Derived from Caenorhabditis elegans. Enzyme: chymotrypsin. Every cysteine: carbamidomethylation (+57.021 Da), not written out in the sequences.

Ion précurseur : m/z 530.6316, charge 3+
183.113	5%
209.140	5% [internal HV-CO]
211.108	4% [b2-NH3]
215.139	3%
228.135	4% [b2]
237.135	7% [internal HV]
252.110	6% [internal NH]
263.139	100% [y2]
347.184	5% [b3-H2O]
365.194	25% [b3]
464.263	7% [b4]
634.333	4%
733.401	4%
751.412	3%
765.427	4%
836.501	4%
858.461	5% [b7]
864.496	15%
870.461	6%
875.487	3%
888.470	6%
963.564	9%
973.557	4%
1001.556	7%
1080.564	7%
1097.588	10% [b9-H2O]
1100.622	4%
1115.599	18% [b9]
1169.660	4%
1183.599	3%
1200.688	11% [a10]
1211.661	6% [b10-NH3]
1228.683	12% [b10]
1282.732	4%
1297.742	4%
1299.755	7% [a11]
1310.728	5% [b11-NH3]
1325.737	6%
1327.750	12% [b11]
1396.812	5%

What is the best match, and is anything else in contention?
1. LNHVKEHKEIVPF (secure, 99%)

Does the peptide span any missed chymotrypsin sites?
1: after L1.